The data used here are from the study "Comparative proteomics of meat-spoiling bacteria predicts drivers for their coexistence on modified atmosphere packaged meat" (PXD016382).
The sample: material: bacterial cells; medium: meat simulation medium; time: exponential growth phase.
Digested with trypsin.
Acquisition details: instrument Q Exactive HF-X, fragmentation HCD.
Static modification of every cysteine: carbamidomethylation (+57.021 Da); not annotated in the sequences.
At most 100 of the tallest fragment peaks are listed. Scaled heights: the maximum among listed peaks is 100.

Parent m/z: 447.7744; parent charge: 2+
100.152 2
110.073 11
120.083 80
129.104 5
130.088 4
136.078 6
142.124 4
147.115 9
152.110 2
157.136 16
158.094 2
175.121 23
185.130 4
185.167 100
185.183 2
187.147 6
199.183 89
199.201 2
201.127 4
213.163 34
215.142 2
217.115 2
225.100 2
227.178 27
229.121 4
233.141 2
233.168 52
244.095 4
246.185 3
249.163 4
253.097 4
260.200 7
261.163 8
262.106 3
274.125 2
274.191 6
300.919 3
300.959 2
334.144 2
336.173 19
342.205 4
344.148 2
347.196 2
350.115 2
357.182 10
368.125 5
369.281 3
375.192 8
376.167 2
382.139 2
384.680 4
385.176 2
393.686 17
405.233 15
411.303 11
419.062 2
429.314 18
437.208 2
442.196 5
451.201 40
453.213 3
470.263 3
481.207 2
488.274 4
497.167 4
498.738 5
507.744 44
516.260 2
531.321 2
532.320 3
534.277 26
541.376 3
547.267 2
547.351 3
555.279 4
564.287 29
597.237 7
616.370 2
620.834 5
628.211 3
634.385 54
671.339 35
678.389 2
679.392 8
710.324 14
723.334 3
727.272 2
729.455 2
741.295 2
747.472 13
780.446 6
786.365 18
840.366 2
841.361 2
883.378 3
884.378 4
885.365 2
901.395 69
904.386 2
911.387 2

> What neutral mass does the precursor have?
Neutral mass: 893.534 Da; formula: (m/z − 1.00728) × 2.

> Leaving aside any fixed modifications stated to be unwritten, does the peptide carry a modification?
No, none to report.

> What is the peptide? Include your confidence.
FLSSSLIK
How sure: confident
Also possible: none found

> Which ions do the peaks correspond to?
[(120.083, "immonium F"), (129.104, "y1-H2O"), (130.088, "y1-NH3"), (147.115, "y1"), (233.168, "a2"), (244.095, "int SSS-H2O"), (260.200, "y2"), (261.163, "b2"), (262.106, "int SSS"), (375.192, "int LSSS"), (547.351, "y5"), (616.370, "y6-H2O"), (634.385, "y6"), (729.455, "y7-H2O"), (747.472, "y7")]
Probable co-eluting peptide: VLLIDDHEMVR/3 at m/z 447.25, with y1 175.121, b2 213.163, y2 274.191, y3 405.233, y4 534.277, y5 671.339, y6 786.365, y7 901.395